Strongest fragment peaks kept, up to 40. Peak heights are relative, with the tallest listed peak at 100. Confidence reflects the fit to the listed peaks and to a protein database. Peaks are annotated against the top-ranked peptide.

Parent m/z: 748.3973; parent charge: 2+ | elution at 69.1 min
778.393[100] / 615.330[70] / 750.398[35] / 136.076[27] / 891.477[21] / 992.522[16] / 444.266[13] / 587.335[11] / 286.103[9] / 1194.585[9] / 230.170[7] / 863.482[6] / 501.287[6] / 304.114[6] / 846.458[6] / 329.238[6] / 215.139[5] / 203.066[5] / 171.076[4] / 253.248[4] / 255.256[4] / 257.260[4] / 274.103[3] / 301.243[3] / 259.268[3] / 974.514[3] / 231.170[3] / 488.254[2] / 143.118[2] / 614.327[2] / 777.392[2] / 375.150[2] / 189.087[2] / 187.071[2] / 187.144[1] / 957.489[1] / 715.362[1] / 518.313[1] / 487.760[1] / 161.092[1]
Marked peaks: y2 at 231.17 | b1 at 329.24 | b2 at 444.27 | b3 at 501.29 | b4 at 615.33 | b5 at 778.39 | b6 at 891.48 | b7 at 992.52 | b9 at 1194.59 | b7-H2O at 974.51 | a1 at 301.24 | a4 at 587.34 | a5 at 750.40 | a6 at 863.48 | internal TS-CO at 161.09 | internal TS-H2O at 171.08 | internal DA at 187.07 | internal IT-CO at 187.14 | internal TS at 189.09 | internal SD at 203.07 | internal IT at 215.14 | internal SDA at 274.10 | internal TSD-H2O at 286.10 | internal TSD at 304.11 | internal TSDA at 375.15 | imm(Y) at 136.08 | cleaved tag at 230.17
Ranking: {"(+229.16)-VDGNYITSDAVI": "near certain, 99%"}
Mods: a TMT 6/10/11-plex tag on the N-terminus
Chemical formula: C63[13C]4H107N14[15N]O23
Precursor error: +2.1 ppm
Cleavages seen: 9 of 11
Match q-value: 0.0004
Measured neutral mass: 1494.780 Da
Stretches of unproven order: S8-D9, V11-I12

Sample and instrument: The sample analysed here came from Lathyrus oleraceus subsp. oleraceus. Recorded for this sample: material: seed protein isolate. Digestion enzyme: trypsin. The instrument used was Q Exactive.